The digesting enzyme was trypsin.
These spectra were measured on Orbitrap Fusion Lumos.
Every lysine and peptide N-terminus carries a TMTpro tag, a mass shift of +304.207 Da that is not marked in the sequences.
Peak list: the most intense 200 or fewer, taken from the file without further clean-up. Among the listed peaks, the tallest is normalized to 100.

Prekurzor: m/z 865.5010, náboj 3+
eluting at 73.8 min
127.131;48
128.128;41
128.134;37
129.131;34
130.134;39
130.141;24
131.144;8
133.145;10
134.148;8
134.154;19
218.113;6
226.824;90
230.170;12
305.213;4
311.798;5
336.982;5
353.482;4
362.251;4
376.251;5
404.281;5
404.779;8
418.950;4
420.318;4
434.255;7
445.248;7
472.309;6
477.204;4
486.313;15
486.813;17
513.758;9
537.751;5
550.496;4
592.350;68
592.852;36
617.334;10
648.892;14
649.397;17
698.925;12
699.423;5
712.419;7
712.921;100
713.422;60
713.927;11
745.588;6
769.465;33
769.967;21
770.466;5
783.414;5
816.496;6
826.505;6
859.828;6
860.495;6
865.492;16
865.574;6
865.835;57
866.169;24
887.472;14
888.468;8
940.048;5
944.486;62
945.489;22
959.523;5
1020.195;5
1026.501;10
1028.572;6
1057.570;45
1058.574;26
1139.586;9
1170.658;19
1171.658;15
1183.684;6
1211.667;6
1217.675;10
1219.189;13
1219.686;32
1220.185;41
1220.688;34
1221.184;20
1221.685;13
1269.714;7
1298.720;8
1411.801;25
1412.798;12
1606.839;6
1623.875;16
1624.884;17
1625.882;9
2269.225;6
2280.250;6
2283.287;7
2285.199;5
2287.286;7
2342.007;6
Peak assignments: b7++ = 712.921, b5++ = 592.350, y11 = 944.486, b7++ iso1 = 713.422, tag reporter = 127.131, y12 = 1057.570, tag reporter = 128.128, tag reporter = 130.134, tag reporter = 128.134, b5++ iso1 = 592.852, tag reporter = 129.131, b8++ = 769.465, y12 iso1 = 1058.574, y15 = 1411.801, tag reporter = 130.141, y11 iso1 = 945.489, b8++ iso1 = 769.967, y13 = 1170.658, tag reporter = 134.154, b6++ iso1 = 649.397, y17 iso1 = 1624.884, b3++ iso1 = 486.813, y17 = 1623.875, b3++ = 486.313, y13 iso1 = 1171.658, b6++ = 648.892, y10 = 887.472, y15 iso1 = 1412.798, b7++ iso2 = 713.927, y7 = 617.334, tag reporter = 133.145, y17 iso2 = 1625.882, b2++ = 404.779, tag reporter = 134.148, y10 iso1 = 888.468, tag reporter = 131.144, y14 = 1298.720, y5 = 445.248, b5 = 1183.684, precursor-NH3+++ = 859.828, y17-NH3 = 1606.839, b1 = 376.251, b8++ iso2 = 770.466, b12++ = 940.048, whole tag = 305.213
Putative peptide: AKYPDLQIIGGNVATAAGAR (prob. 99%)
Chemical formula: C103[13C]14H194N28[15N]4O33; Calculated monoisotopic mass: 2593.4837 Da; Mass error: -1.0 ppm; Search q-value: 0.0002; Neutral mass: 2593.481 Da